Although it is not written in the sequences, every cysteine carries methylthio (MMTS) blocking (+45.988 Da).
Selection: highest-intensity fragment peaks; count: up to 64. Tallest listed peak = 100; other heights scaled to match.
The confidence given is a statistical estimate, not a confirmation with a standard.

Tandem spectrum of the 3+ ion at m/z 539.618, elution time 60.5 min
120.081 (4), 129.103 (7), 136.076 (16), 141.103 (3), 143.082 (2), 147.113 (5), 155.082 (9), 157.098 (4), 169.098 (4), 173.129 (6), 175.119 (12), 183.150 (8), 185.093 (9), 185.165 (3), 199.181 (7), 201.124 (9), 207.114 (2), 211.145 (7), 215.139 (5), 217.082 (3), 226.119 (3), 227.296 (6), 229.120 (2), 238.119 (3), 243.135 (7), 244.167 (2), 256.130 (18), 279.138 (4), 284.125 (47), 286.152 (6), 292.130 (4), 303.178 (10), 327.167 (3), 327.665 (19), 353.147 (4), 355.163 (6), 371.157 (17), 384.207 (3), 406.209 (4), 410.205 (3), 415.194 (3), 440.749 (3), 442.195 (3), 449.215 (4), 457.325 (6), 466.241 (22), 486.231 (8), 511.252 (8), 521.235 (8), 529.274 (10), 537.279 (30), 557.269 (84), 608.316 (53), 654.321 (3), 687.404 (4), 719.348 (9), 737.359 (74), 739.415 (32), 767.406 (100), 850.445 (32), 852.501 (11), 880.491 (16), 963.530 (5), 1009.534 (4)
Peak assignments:
- y1 +R, 175.119
- y2 +Q, 303.178
- y3 +Y, 466.241
- y4 +A, 537.279
- y5 +A, 608.316
- y6 +E, 737.359
- y7 +I, 850.445
- y8 +L, 963.530
- b2 +RE, 286.152
- b3 +E, 415.194
- b4 +A, 486.231
- b5 +A, 557.269
- b5++, 279.138
- b6 +P, 654.321
- b6++, 327.665
- b7 +L, 767.406
- b7++, 384.207
- b8 +I, 880.491
- b8++, 440.749
- b9 +E, 1009.534
- y3-NH3, 449.215
- y6-H2O, 719.348
- a5, 529.274
- a7, 739.415
- a8, 852.501
- int. AP-CO, 141.103
- int. AA, 143.082
- int. AP, 169.098
- int. PL-CO, 183.150
- int. PL, 211.145
- int. IE-CO, 215.139
- int. IE, 243.135
- int. YQ, 292.130
- immonium Y, 136.076
Interpretation: REEAAPLIEAAYQR
Estimated confidence: 99%
Other candidates: nothing close
Modifications: none; Formula: C70H113N21O23; Calculated monoisotopic mass: 1615.8318 Da; Intensity explained: 74%; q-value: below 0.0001; Measured neutral mass: 1615.832 Da; Residues whose order the peaks leave open: R1-E2

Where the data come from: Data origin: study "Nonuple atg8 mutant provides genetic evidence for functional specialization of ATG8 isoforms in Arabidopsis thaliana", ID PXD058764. Taxonomy: Arabidopsis thaliana. Recorded for this sample: strain: Col-0; material: seedlings, 7-day-old; extract: streptavidin pull-down of biotinylated proteins, on-bead trypsin digest. Digest: trypsin. Note that the data were acquired on Orbitrap Exploris 480 with HCD fragmentation.